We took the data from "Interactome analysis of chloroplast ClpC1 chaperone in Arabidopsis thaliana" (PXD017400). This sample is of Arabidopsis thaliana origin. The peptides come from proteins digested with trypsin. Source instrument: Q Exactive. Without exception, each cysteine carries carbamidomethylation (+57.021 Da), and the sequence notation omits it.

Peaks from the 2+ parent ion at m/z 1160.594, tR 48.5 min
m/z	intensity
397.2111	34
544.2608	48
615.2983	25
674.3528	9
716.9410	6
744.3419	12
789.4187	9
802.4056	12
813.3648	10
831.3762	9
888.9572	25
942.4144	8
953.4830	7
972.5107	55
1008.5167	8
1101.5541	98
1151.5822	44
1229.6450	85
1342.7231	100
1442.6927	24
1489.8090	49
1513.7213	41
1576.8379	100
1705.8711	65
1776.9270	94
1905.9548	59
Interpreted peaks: y5+ 674.3528 | y6+ +Q 802.4056 | y8+ +GI 972.5107 | y9+ +E 1101.5541 | y10+ +K 1229.6450 | y11+ +L 1342.7231 | y12+ +F 1489.8090 | y13+ +S 1576.8379 | y14+ +E 1705.8711 | y15+ +A 1776.9270 | y15++ 888.9572 | y16+ +E 1905.9548 | y16++ 953.4830 | b5+ 544.2608 | b6+ +A 615.2983 | b7+ +E 744.3419 | b8+ +S 831.3762 | b4-H2O+ 397.2111 | b8-H2O+ 813.3648 | precursor-H2O++ 1151.5822
Best hit: [+27.9949]-TLTAEAESFLKEGIQEQLER
Probability: 60%
Alternative assignments: T[+27.9949]LTAEAESFLKEGIQEQLER (prob. 15%); TLT[+27.9949]AEAESFLKEGIQEQLER (prob. 15%)
Localization is not certain.
Organism: Arabidopsis thaliana
Measured neutral mass: 2319.173 Da